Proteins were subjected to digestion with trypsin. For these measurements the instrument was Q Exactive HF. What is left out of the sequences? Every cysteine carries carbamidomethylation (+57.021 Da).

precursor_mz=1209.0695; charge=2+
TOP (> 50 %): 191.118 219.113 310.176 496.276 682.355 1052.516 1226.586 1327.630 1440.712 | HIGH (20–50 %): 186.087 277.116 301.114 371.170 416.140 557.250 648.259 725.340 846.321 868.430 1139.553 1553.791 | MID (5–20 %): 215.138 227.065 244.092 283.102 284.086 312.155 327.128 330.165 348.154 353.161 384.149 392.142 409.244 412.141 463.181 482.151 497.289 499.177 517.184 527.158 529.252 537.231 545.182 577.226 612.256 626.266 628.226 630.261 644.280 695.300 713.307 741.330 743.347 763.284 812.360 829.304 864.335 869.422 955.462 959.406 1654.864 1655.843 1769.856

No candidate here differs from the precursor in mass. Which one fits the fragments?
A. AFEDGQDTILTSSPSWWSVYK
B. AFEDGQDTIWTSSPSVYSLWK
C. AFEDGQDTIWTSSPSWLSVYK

A, peptide AFEDGQDTILTSSPSWWSVYK. Totals of matched b and y ions: 19 for A, 10 for B and 13 for C.

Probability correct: 0.99
Assigned peaks: 1052.516 y8; 1440.712 y12; 682.355 y5; 496.276 y4; 1327.630 y11; 191.118 a2; 310.176 y2; 1226.586 y10; 219.113 b2; 1139.553 y9; 301.114 internal DGQ; 868.430 y6; 1553.791 y13; 846.321 b8-H2O; 371.170 internal PSW; 277.116 internal FE; 416.140 internal DGQD; 186.087 internal GQ; 557.250 internal PSWW; 648.259 b6; 463.181 b4; 312.155 internal DTI-H2O; 244.092 internal QD; 348.154 b3; 392.142 internal FED; 215.138 internal TI; 644.280 internal PSWWS; 959.406 b9-H2O; 409.244 y3; 763.284 b7; 353.161 internal PSW-H2O; 743.347 internal PSWWSV; 864.335 b8; 1769.856 y15; 955.462 y7; 330.165 internal DTI